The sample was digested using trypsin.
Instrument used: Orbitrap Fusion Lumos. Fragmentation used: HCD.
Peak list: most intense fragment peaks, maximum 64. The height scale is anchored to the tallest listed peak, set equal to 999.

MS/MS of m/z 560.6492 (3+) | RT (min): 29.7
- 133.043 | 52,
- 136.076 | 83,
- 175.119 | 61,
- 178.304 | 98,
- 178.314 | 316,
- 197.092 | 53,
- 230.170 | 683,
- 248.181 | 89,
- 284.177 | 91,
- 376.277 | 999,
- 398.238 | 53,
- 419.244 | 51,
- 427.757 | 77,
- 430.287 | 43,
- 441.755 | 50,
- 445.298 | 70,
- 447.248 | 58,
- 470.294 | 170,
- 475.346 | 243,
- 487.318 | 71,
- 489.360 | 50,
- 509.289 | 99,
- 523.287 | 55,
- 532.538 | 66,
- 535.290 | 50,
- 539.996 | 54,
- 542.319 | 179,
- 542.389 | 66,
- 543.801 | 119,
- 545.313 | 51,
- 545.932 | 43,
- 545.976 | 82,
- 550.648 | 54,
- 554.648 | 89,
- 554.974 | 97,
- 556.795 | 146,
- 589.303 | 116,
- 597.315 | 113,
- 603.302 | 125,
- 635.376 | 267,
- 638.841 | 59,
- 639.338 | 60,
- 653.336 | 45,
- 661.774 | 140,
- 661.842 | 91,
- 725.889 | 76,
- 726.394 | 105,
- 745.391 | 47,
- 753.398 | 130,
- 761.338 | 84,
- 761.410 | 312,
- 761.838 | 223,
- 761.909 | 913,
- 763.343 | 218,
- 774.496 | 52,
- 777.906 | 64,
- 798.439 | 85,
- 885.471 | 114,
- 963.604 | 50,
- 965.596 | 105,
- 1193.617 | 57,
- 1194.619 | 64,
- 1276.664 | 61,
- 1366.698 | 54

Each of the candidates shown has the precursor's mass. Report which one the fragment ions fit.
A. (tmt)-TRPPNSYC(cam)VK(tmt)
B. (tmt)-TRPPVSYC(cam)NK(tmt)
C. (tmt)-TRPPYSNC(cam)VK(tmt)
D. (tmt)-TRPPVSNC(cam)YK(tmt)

Candidate A.

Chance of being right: 99%
Identified fragments: 376.277: y1; 230.170: whole tag; 635.376: y3; 475.346: y2; 470.294: b2-17; 603.302: b8^2+; 885.471: y5; 597.315: y8^2+; 554.974: precursor-17^3+; 284.177: b3-17^2+; 554.648: precursor-18^3+; 798.439: y4; 136.076: Y immonium; 487.318: b2; 1194.619: y8 iso1; 1193.617: y8; 523.287: b7^2+; 398.238: b5^2+; 133.043: C(cam) immonium; 441.755: b6^2+